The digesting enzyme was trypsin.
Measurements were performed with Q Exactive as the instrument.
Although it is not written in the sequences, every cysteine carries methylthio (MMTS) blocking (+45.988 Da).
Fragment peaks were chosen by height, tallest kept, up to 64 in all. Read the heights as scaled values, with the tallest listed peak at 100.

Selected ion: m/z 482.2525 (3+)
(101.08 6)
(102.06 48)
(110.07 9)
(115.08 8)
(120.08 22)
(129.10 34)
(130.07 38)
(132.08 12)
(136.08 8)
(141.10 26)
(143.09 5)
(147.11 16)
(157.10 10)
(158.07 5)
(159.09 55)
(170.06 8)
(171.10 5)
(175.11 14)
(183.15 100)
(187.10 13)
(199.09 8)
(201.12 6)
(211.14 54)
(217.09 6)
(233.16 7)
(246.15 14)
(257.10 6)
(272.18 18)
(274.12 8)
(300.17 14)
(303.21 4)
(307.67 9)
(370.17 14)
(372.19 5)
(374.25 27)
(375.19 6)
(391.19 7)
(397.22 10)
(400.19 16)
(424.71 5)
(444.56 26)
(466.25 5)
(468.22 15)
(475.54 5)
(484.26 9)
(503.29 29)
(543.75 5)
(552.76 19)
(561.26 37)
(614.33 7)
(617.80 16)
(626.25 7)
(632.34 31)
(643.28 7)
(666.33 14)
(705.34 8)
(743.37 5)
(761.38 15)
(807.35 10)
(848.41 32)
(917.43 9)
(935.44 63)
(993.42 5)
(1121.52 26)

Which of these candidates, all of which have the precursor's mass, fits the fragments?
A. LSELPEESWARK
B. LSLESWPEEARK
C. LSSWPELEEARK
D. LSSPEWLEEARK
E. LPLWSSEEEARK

Choice E, LPLWSSEEEARK. Count of matched b and y ions: 3 for A, 5 for B, 5 for C, 6 for D and 14 for E.

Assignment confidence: high, 99%
Ion assignments: 183.15 a2 | 935.44 y8 | 159.09 imm W | 211.14 b2 | 102.06 imm E | 561.26 y9(2+) | 848.41 y7 | 632.34 y5 | 503.29 y4 | 374.25 y3 | 1121.52 y9 | 444.56 y11(3+) | 552.76 y9-NH3(2+) | 272.18 internal-LW-CO | 617.80 y10(2+) | 468.22 y8(2+) | 761.38 y6 | 300.17 internal-LW | 666.33 y11(2+) | 397.22 internal-PLW | 484.26 internal-PLWS | 307.67 y5-H2O(2+) | 917.43 y8-H2O | 274.12 internal-WS | 614.33 y5-H2O | 424.71 y7(2+) | 743.37 y6-H2O | 372.19 y6-H2O(2+) | 303.21 y2